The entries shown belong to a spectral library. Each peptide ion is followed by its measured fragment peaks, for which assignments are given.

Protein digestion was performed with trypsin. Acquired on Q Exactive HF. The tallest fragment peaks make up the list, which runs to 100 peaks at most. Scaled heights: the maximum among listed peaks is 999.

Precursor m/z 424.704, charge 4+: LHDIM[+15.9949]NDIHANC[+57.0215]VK
120.081 / 203
129.102 / 516 <y1-H2O>
130.086 / 412 <y1-NH3>
133.043 / 105 <imm(C(cam))>
136.076 / 342
143.117 / 70
144.081 / 63
147.112 / 571 <y1>
155.118 / 131
157.133 / 102
166.061 / 189
169.135 / 36
173.128 / 70
175.119 / 125
183.149 / 80
184.071 / 63
185.055 / 49
187.143 / 126
192.101 / 69
193.096 / 46
197.127 / 65
201.123 / 190
202.083 / 87
203.120 / 76
209.104 / 40
210.984 / 81
211.144 / 125
212.103 / 70
215.138 / 64
217.135 / 30
223.154 / 94 <a2>
226.136 / 65
230.077 / 138
233.623 / 89
234.123 / 164
237.123 / 999
244.164 / 50
246.180 / 75 <y2>
251.150 / 557 <b2>
253.093 / 246
253.142 / 49
255.110 / 46
258.144 / 79
260.196 / 151
265.117 / 112
270.121 / 69
272.172 / 90
275.079 / 49
276.152 / 85
278.113 / 44
281.087 / 57
290.167 / 83
294.180 / 238
297.086 / 67
299.146 / 52
307.176 / 57
308.161 / 53
316.162 / 57
323.183 / 42
325.186 / 238
327.139 / 81
331.135 / 48
338.181 / 66 <a3>
346.114 / 84 <int ANC[+57.0215]>
348.165 / 150 <b3-H2O>
362.201 / 50
364.679 / 479 <y6++>
365.106 / 43
366.177 / 886 <b3>
383.202 / 69
394.170 / 99
406.212 / 97 <y3>
421.219 / 188 <y7++>
450.207 / 42
451.264 / 103 <a4>
460.274 / 93
466.241 / 59
470.333 / 226
475.286 / 81
478.733 / 68 <y8++>
479.261 / 292 <b4>
483.177 / 61 <int HANC[+57.0215]>
503.224 / 49 <y4-NH3>
504.318 / 149
520.254 / 170 <y4>
527.241 / 60 <y9-NH3++>
535.752 / 61 <y9++>
563.291 / 65
567.350 / 65
582.247 / 54
584.377 / 361
591.292 / 434 <y5>
618.287 / 68
678.281 / 61
728.349 / 249 <y6>
733.384 / 51
738.334 / 50
743.368 / 107
747.441 / 108
791.367 / 47 <b7-CH4SO>
Estimated probability: 99%

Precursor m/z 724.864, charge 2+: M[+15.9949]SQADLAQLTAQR
101.071 / 240 <imm(Q)>
102.055 / 103
120.081 / 999
129.102 / 539
130.087 / 81
136.076 / 447
143.082 / 78
147.113 / 347
169.133 / 67
171.112 / 57
173.092 / 53
173.128 / 109
175.119 / 282 <y1>
182.204 / 60
185.166 / 74
186.087 / 53
191.117 / 64
197.128 / 55
199.180 / 192
200.083 / 56
200.103 / 61
201.123 / 411
213.107 / 64
215.138 / 59
216.097 / 62
227.178 / 53
229.118 / 63
232.925 / 49
235.076 / 76 <b2>
235.107 / 219
242.044 / 52
242.080 / 63
245.076 / 75
257.123 / 60
263.075 / 54
263.103 / 359
269.123 / 57
270.181 / 62
286.148 / 59 <y2-NH3>
297.120 / 73
303.113 / 119
315.129 / 87 <int QAD>
341.148 / 59
341.215 / 71
347.808 / 53
357.176 / 71
363.133 / 272 <b3>
374.218 / 68 <y3>
376.185 / 99
392.144 / 91
473.199 / 52
475.259 / 128 <y4>
489.166 / 66
490.227 / 323
586.289 / 65
588.348 / 114 <y5>
598.337 / 68
603.309 / 263
604.291 / 121
609.212 / 114
621.932 / 56
627.226 / 95
643.249 / 78
645.268 / 87 <b6-NH3>
675.310 / 59
702.378 / 273
707.363 / 56
716.399 / 130 <y6>
787.439 / 397 <y7>
801.445 / 200
838.378 / 87
872.477 / 98
900.521 / 288 <y8>
902.826 / 59
943.514 / 69
1015.551 / 429 <y9>
1086.588 / 267 <y10>
1214.654 / 93 <y11>
Estimated probability: 99%